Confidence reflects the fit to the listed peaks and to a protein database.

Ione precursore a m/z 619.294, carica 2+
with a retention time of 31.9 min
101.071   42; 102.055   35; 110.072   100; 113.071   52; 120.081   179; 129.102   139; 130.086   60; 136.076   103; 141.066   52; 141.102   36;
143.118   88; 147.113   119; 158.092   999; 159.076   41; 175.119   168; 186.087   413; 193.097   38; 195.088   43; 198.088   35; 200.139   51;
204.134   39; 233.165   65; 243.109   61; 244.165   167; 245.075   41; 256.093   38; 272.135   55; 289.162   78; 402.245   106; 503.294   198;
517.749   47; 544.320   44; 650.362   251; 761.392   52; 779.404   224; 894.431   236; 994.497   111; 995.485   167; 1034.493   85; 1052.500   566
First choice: (cam)-GAGTDEFTLNR
Match probability: 65%
Close rivals: none close
Matched peaks:
101.071   42 "?"; 102.055   35 "imm. E"; 110.072   100 "?"; 113.071   52 "?"; 120.081   179 "imm. F"; 129.102   139 "?"; 130.086   60 "?"; 136.076   103 "?"; 141.066   52 "int(GT-H2O)"; 141.102   36 "?";
143.118   88 "?"; 147.113   119 "?"; 158.092   999 "a2"; 159.076   41 "int(GT)"; 175.119   168 "y1"; 186.087   413 "b2"; 193.097   38 "?"; 195.088   43 "?"; 198.088   35 "?"; 200.139   51 "?";
204.134   39 "?"; 233.165   65 "?"; 243.109   61 "b3"; 244.165   167 "?"; 245.075   41 "int(DE)"; 256.093   38 "?"; 272.135   55 "y2-NH3"; 289.162   78 "y2"; 402.245   106 "y3"; 503.294   198 "y4";
517.749   47 "y9-H2O^2"; 544.320   44 "?"; 650.362   251 "y5"; 761.392   52 "y6-H2O"; 779.404   224 "y6"; 894.431   236 "y7"; 994.497   111 "?"; 995.485   167 "y8"; 1034.493   85 "y9-H2O"; 1052.500   566 "y9"

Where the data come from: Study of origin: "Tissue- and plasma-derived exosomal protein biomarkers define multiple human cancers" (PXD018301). The study covers Homo sapiens and Mus musculus. Conditions of this sample: strain: 4T1 (breast cancer cell line); material: exosomes from cell culture supernatant; extract: sequential ultracentrifugation, tryptic digest. Digestion was done with trypsin. Method used for fragmentation: HCD.